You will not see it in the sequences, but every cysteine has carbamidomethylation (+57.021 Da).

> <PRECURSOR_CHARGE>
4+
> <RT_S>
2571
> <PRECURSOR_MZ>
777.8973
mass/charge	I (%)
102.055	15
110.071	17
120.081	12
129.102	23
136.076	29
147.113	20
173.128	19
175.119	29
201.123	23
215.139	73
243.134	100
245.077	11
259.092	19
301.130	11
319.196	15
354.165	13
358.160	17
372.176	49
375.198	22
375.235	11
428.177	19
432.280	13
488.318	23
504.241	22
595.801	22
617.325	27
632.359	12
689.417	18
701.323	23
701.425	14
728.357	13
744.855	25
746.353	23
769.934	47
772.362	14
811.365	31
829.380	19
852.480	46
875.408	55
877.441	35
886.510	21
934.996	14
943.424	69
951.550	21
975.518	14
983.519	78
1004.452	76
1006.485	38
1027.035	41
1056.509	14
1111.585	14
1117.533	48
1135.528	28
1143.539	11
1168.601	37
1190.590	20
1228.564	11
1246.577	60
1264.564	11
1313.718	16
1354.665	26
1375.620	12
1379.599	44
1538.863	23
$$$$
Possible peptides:
#1 HYGLTEAGNISPSQDPKGELQGQNVLTVR (99%)
Chemical formula: C133H214N40O46; Theoretical neutral mass: 3107.5636 Da; Error: -1.1 ppm; Intensity explained: 33%; Bond coverage: 15 of 28; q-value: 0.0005; Residues whose order the peaks leave open: H1-Y2, G3-E6, S13-D15, P16-K17, G18-Q21, G22-Q23, N24-V25, T27-V28
Fragment annotation: 102.055 -> immonium E, 110.071 -> immonium H, 136.076 -> immonium Y, 175.119 -> y1, 301.130 -> b2, 375.235 -> y3, 428.177 -> internal-PSQD, 488.318 -> y4, 701.323 -> b6, 701.425 -> y6, 769.934 -> y14^2, 772.362 -> b7, 811.365 -> b8-18, 829.380 -> b8, 886.510 -> y8, 934.996 -> y17^2, 943.424 -> b9, 983.519 -> y18^2, 1027.035 -> y19^2, 1056.509 -> b10, 1143.539 -> b11, 1313.718 -> y12, 1538.863 -> y14

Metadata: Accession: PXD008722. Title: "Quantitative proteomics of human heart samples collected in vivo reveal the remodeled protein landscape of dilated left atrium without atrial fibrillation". Species of origin: Homo sapiens. Sample conditions: material: right atrium biopsy; clinical group: mitral valve regurgitation; fraction: 4. Proteolysis: trypsin. Which instrument and fragmentation? Q Exactive and HCD.